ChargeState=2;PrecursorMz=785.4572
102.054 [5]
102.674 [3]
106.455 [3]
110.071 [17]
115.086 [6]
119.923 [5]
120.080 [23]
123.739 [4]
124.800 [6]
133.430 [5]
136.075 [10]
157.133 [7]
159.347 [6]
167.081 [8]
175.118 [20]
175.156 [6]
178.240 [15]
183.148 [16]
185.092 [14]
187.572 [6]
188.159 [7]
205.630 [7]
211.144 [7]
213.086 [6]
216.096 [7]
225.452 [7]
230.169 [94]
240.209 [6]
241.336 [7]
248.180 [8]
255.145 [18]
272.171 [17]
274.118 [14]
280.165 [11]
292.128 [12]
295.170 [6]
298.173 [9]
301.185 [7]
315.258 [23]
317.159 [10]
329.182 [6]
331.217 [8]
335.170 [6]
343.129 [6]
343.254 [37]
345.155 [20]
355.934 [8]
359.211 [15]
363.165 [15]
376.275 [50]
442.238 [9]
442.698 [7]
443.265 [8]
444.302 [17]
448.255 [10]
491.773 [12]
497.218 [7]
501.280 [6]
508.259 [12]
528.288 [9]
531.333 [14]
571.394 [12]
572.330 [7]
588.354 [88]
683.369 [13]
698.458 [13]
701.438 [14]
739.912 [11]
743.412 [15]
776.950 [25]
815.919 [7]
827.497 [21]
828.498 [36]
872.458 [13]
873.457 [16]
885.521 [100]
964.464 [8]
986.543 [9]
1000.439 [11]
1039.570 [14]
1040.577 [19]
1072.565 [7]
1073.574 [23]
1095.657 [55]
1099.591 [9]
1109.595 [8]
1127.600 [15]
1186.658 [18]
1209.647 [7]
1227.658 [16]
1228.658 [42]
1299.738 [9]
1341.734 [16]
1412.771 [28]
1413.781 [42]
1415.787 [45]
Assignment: [TMT6plex]-LTSPDEISLLPR
Certainty: almost certain, 99%
Close rivals: n/a
Mods: a TMT 6/10/11-plex tag on the N-terminus
Theoretical neutral mass: 1568.8977 Da
Matched intensity: 25%
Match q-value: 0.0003
Protein's organism: Felis catus
Measured neutral mass: 1568.900 Da
Residues whose order the peaks leave open: P4-D5, I7-S8
Assignments: 175.118 [y1 +R]; 272.171 [y2 +P]; 698.458 [y6]; 827.497 [y7 +E]; 1039.570 [y9 +PD]; 1227.658 [y11 +TS]; 343.254 [b1 +[TMT6plex]-L]; 444.302 [b2 +T]; 531.333 [b3 +S]; 743.412 [b5 +PD]; 872.458 [b6 +E]; 1072.565 [b8 +IS]; 255.145 [y2-NH3]; 1109.595 [y10-NH3]; 1209.647 [y11-H2O]; 315.258 [a1]; 776.950 [p-NH3^2]; 102.054 [immonium E]; 230.169 [whole tag]

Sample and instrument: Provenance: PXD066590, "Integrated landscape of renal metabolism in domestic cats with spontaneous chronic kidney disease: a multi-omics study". The analysed material came from Felis catus. Conditions of this sample: material: kidney cortex. enzyme=trypsin. Instrument used: Orbitrap Fusion Lumos.